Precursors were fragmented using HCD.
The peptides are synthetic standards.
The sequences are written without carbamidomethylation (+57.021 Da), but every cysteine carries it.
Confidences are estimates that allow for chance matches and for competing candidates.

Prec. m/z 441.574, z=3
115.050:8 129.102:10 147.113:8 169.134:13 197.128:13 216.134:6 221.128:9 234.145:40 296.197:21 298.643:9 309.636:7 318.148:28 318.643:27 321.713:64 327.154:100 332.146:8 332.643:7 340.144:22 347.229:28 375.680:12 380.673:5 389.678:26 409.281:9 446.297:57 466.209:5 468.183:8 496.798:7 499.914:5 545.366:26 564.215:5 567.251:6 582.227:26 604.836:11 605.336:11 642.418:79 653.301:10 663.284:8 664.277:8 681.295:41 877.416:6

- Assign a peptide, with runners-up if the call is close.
  - GGSEHNVPVVISK	99%

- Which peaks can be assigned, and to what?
  115.050 -> b2 | 129.102 -> y1-H2O | 147.113 -> y1 | 169.134 -> int VP-CO | 197.128 -> int VP | 216.134 -> y2-H2O | 234.145 -> y2 | 296.197 -> int VPV | 321.713 -> y6(2+) | 332.146 -> b7-H2O(2+) | 347.229 -> y3 | 380.673 -> b8-H2O(2+) | 389.678 -> b8(2+) | 409.281 -> int PVVI | 446.297 -> y4 | 468.183 -> b5 | 496.798 -> y9(2+) | 545.366 -> y5 | 564.215 -> b6-H2O | 582.227 -> b6 | 604.836 -> y11(2+) | 605.336 -> y11(2+) iso1 | 642.418 -> y6 | 653.301 -> a7 | 663.284 -> b7-H2O | 681.295 -> b7 | 877.416 -> b9

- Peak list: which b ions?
  b2, b5, b6, b7, b8 and b9.

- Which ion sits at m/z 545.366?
  mz=545.366; ion=y5; description=the last 5 residues (VVISK), charge 1+

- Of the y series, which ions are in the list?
  y1, y2, y3, y4, y5, y6, y9 and y11.